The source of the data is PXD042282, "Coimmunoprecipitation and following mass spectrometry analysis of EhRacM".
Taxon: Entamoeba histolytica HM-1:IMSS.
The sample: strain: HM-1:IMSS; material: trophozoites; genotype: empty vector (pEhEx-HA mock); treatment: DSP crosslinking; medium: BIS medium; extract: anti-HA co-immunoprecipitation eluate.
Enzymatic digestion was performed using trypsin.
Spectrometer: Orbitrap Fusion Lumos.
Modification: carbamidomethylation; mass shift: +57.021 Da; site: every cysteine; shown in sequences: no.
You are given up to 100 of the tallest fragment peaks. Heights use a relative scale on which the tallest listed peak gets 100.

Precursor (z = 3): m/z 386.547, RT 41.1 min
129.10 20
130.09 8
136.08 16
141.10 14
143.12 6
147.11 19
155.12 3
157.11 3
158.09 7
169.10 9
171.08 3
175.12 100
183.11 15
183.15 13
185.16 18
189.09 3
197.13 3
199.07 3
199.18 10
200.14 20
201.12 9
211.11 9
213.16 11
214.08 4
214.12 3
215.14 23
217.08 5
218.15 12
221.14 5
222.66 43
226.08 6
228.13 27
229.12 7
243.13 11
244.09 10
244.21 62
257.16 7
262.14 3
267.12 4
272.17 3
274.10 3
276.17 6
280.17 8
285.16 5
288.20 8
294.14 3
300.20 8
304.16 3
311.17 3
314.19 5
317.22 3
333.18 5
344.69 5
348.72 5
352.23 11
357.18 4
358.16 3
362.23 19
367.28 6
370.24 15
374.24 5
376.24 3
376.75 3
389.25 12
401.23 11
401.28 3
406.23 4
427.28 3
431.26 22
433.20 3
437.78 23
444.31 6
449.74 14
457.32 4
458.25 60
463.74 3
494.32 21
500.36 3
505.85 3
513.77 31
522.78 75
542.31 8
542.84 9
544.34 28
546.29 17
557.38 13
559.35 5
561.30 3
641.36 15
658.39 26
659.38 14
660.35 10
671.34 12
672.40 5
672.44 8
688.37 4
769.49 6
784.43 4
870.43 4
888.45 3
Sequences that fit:
1) IENLEDIRR [99%]
Mods: none; Elemental formula: C48H84N16O17; Matched intensity: 37%; Cleavages seen: 7 of 8; Protein: Uncharacterized protein (EHI_148240, C4LSZ4); Protein positions: 40-48; Neutral mass: 1156.619 Da; Stretches of unproven order: I7-R8
Interpreted peaks: {"y1": 175.12, "y8++": 522.78, "y7++": 458.25, "y3++": 222.66, "y8-H2O++": 513.77, "a2": 215.14, "y7-NH3++": 449.74, "y5-NH3": 671.34, "b2": 243.13, "y6++": 401.23, "y4-NH3": 542.31, "y4++": 280.17, "y1-NH3": 158.09, "y3": 444.31, "y2-NH3": 314.19, "y5++": 344.69, "b3": 357.18, "y6-NH3": 784.43, "y5": 688.37, "y3-NH3": 427.28, "y1-H2O": 157.11, "internal-LED": 358.16}